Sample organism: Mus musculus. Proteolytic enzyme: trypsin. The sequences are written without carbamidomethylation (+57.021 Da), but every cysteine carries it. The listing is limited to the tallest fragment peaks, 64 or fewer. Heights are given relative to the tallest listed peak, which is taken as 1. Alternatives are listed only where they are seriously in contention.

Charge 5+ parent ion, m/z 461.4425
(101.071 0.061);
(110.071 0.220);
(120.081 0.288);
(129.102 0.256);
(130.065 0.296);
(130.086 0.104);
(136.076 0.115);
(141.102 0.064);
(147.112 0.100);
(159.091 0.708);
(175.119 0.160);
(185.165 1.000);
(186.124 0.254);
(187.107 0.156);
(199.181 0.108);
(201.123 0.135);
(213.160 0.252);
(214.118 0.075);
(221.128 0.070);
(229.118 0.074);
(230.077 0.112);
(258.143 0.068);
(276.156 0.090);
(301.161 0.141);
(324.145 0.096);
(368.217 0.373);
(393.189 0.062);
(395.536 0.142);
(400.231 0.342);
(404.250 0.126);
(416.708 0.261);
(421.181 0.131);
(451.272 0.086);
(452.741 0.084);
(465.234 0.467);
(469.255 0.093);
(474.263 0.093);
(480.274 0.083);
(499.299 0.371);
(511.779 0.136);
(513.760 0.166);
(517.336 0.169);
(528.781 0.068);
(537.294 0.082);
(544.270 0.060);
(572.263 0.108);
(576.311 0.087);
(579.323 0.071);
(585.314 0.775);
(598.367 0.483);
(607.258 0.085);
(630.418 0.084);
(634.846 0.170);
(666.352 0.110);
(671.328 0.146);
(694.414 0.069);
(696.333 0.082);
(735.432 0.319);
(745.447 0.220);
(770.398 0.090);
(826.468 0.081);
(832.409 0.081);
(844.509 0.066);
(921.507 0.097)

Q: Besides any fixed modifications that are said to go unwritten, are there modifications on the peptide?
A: Negative.

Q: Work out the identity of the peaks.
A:
147.112 → y1
276.156 → y2
404.250 → y3
517.336 → y4
630.418 → y5
745.447 → y6
844.509 → y7
480.274 → y8++
537.294 → y9++
129.102 → y1-H2O
130.086 → y1-NH3
258.143 → y2-H2O
528.781 → y9-NH3++
421.181 → b4-H2O
607.258 → b5-H2O
832.409 → b7-H2O
416.708 → b7-H2O++
465.234 → b8-H2O++
513.760 → b9-H2O++
110.071 → immonium H
159.091 → immonium W

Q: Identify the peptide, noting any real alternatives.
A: ETAHWKPPPWNDVDILKEK
ID confidence: 99%